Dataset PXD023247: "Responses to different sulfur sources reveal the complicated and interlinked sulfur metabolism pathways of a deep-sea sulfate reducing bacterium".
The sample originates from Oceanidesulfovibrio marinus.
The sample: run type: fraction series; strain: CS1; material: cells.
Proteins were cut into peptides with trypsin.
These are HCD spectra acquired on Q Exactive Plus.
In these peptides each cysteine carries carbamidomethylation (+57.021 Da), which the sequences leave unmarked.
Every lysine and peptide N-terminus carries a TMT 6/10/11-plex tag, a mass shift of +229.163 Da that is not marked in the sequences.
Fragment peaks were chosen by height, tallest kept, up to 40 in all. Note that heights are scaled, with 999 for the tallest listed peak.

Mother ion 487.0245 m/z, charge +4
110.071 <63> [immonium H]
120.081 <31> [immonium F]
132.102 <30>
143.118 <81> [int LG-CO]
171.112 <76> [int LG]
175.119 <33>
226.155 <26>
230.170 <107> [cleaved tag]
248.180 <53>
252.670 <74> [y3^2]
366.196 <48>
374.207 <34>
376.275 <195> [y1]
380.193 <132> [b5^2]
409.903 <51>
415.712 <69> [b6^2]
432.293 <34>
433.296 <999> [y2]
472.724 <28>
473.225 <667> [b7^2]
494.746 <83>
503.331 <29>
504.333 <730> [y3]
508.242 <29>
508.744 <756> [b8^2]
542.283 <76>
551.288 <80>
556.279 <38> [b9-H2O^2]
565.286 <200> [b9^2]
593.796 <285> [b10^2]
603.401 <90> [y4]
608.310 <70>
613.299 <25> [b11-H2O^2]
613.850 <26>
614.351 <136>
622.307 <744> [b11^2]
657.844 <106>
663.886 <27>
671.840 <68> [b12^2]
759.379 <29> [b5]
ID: FMGGHADALGGVVAGK
How sure: very high
Modifications: only the fixed ones; Theoretical neutral mass: 1944.0657 Da; Mass error: +1.6 ppm; Matched intensity: 85%; Observed mass: 1944.069 Da; Order taken from the database: F1-H5